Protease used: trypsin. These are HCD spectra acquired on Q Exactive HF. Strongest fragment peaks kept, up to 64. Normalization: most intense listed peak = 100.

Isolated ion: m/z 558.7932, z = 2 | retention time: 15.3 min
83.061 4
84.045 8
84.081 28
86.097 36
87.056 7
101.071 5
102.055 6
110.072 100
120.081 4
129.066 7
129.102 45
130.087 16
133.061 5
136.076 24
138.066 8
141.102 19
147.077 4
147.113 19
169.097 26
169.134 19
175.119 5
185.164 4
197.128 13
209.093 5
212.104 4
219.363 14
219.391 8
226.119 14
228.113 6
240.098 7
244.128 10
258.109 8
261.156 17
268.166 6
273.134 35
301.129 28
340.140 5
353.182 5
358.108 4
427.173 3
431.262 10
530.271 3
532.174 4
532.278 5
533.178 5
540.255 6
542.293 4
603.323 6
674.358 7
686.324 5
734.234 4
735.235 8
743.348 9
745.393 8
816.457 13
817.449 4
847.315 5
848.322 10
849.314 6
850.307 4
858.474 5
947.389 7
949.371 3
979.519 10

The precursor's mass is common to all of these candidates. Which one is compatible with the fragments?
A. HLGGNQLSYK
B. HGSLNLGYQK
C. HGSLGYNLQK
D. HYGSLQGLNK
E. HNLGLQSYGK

Candidate D, HYGSLQGLNK.

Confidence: near certain
Identified fragments:
immonium Q-NH3 84.045
immonium K-NH3 84.081
immonium L/I 86.097
immonium N 87.056
immonium Q 101.071
immonium H 110.072
y1-H2O 129.102
y1-NH3 130.087
immonium Y 136.076
y1 147.113
y2-NH3 244.128
y2 261.156
a2 273.134
b2 301.129
b3-H2O 340.140
b4-H2O 427.173
y4 431.262
b5-H2O 540.255
y5-NH3 542.293
b6 686.324
b7 743.348
y8 816.457
y9 979.519